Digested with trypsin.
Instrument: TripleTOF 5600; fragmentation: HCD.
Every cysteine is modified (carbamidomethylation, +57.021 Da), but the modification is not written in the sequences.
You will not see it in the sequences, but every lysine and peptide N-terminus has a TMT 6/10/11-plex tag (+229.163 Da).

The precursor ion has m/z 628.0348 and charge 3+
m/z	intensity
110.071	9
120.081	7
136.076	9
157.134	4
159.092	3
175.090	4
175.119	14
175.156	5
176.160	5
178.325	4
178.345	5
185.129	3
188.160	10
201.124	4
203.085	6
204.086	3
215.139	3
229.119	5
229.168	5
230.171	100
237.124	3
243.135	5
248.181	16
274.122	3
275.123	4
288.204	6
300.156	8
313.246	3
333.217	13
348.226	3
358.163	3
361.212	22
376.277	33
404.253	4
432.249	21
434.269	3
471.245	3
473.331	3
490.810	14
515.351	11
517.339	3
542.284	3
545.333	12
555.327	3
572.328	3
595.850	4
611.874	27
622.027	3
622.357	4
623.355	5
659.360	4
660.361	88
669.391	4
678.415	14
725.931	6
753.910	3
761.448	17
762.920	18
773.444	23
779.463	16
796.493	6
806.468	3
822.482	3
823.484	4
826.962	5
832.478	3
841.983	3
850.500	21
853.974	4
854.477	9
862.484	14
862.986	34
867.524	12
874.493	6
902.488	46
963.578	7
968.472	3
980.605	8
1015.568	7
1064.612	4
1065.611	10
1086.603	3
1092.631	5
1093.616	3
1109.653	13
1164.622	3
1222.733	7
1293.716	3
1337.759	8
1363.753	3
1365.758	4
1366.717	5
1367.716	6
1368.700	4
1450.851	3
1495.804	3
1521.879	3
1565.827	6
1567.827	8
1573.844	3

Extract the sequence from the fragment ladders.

The precursor is at m/z 628.0348, its charge is 3+, and its neutral mass is 1881.083 Da.

y series, C-terminal end first, starting from the mass of water plus a proton (19.018):
y1 376.277: +357.259 = K(+229.16)
y? 796.493: +420.216 = an open gap
y? 867.524: +71.031 = A
y? 980.605: +113.081 = L/I
y? 1109.653: +129.048 = E
y? 1222.733: +113.080 = L/I
y? 1337.759: +115.026 = D
y? 1450.851: +113.092 = L/I
y? 1521.879: +71.028 = A
Subtracting the last y ion from MH+: 360.21 = M with the terminal +229.16

b fragments, read from the N-terminus, starting with one proton (1.007):
b1 361.212: +360.205 = M with the terminal +229.16
b2 432.249: +71.037 = A
b3 545.333: +113.084 = L/I
b4 660.361: +115.028 = D
b5 773.444: +113.083 = L/I
b6 902.488: +129.044 = E
b7 1015.568: +113.080 = L/I
b8 1086.603: +71.035 = A

Result: MALDLELA[420.216]K, incomplete where a mass is shown. Read L as L or I.

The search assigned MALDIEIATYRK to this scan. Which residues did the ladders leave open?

The gap of 420.216 is TYR, calculated 420.212.
Peptide mass: 1881.080 Da (calculated).

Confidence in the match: 0.99
Peak labels:
ion	m/z
y1	376.277
y3++	348.226
y4	796.493
y5	867.524
y5++	434.269
y6	980.605
y6++	490.810
y7	1109.653
y7++	555.327
y8	1222.733
y8++	611.874
y9	1337.759
y9++	669.391
y10	1450.851
y10++	725.931
y11	1521.879
y11++	761.448
b1	361.212
b2	432.249
b3	545.333
b4	660.361
b5	773.444
b6	902.488
b7	1015.568
b8	1086.603
b11++	753.910
y2-NH3	515.351
y3-NH3	678.415
y4-NH3	779.463
y5-NH3	850.500
y6-NH3	963.578
y7-NH3	1092.631
a1	333.217
a2	404.253
a3	517.339
a6	874.493
precursor-H2O+++	622.027
precursor-NH3+++	622.357
int AL-CO	157.134
int AL	185.129
int LD-CO	201.124
int IE-CO	215.139
int LD	229.119
int IE	243.135
int ALD	300.156
int DIE	358.163
int LDIE	471.245
imm Y	136.076
cleaved tag	230.171